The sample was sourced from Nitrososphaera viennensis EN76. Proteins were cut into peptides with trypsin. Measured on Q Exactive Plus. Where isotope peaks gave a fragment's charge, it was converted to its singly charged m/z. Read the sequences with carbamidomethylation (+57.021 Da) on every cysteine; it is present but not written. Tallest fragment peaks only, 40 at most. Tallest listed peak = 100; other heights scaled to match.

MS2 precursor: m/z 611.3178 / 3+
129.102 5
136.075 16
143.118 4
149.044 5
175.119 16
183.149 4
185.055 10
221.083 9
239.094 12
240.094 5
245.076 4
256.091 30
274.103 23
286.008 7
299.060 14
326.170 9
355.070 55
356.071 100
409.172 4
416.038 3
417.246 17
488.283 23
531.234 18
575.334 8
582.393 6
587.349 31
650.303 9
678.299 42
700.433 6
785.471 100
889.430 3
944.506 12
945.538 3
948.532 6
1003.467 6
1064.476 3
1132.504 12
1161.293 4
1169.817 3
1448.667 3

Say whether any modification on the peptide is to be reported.
No modifications to list.

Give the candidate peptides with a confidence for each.
RNMEFPLDELVALER (confidence 0.99)

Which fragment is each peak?
175.119: y(1), 326.170: int. PLD, 417.246: y(3), 488.283: y(4), 531.234: b(4), 587.349: y(5), 650.303: a(5), 678.299: b(5), 700.433: y(6), 944.506: y(8), 1003.467: b(8), 1132.504: b(9)

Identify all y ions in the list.
y1, y3, y4, y5, y6 and y8.

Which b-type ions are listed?
b4, b5, b8 and b9.

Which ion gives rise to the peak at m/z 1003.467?
For m/z 1003.467, the assignment is b(8): the first 8 residues (RNMEFPLD), charge 1+.